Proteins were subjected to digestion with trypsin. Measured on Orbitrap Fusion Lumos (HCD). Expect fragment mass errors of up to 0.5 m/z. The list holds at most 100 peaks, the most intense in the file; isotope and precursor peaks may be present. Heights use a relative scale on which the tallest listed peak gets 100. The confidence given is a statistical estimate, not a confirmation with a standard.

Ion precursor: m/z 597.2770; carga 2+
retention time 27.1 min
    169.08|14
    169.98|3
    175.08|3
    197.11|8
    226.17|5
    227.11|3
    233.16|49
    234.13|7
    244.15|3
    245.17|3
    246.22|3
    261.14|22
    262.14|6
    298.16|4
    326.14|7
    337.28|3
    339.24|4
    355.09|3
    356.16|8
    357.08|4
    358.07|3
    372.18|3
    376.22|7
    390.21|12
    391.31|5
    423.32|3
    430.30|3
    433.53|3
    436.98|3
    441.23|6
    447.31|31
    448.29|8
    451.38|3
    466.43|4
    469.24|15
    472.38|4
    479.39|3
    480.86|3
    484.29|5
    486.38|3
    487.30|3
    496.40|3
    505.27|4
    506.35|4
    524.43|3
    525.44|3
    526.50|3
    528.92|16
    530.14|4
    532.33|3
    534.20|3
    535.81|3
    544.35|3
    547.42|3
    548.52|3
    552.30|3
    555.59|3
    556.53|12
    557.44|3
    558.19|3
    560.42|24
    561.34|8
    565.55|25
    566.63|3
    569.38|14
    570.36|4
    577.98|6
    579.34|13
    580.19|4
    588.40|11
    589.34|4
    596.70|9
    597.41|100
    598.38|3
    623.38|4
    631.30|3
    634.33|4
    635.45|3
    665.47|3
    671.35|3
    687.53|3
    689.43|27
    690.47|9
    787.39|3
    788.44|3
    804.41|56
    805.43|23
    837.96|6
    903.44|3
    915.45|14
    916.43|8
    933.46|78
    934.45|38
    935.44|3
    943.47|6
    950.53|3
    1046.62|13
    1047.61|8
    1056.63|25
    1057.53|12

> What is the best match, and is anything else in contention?
M(ox)LEDEIANSR (99%)

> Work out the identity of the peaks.
175.08 [y1], 233.16 [a2], 245.17 [y2-NH3], 261.14 [b2], 372.18 [b3-H2O], 376.22 [y3], 390.21 [b3], 430.30 [y4-NH3], 447.31 [y4], 448.29 [y4 13C], 487.30 [b4-H2O], 505.27 [b4], 560.42 [y5], 561.34 [y5 13C], 588.40 [parent-H2O++], 634.33 [b5], 671.35 [y6-H2O], 689.43 [y6], 690.47 [y6 13C], 787.39 [y7-NH3], 804.41 [y7], 805.43 [y7 13C], 915.45 [b8-NH3 or y8-H2O], 933.46 [y8], 934.45 [y8 13C], 1046.62 [y9], 1047.61 [y9 13C]

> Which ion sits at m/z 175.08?
Assignment for m/z 175.08: y1, i.e. the last residue (R), charge 1+.

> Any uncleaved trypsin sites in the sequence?
No missed cleavages.